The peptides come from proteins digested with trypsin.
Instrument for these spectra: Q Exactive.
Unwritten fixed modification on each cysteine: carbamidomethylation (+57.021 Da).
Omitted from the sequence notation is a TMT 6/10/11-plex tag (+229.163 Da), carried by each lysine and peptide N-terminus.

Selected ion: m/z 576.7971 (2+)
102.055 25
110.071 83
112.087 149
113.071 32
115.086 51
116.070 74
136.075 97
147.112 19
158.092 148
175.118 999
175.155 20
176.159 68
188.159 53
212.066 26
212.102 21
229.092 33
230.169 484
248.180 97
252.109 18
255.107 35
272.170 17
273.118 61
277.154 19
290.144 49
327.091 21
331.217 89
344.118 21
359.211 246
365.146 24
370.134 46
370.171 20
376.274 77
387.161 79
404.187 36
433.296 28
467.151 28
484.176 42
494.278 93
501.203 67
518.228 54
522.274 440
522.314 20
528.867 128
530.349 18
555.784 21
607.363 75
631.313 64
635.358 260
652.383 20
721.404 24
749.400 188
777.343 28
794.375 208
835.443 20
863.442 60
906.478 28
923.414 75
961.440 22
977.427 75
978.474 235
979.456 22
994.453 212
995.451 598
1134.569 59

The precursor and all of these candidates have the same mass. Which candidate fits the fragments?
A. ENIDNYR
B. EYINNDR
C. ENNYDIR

B (EYINNDR). Compare the matched b and y ions: 4 for A, 12 for B and 4 for C.

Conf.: 0.99
Annotation:
ion	m/z
y(1)	175.12
y(2)	290.14
y(3)	404.19
y(4)	518.23
y(5)	631.31
y(6)	794.38
b(1)	359.21
b(2)	522.27
b(3)	635.36
b(4)	749.40
b(5)	863.44
b(6)	978.47
y(1)-NH3	158.09
y(2)-NH3	273.12
y(3)-NH3	387.16
y(4)-NH3	501.20
y(6)-NH3	777.34
b(6)-NH3	961.44
a(1)	331.22
a(2)	494.28
a(3)	607.36
a(4)	721.40
a(5)	835.44
int(NN)	229.09
int(YI)	277.15
int(NND)	344.12
Imm-E	102.06
Imm-R-NH3	112.09
Imm-Y	136.08
tag ion	230.17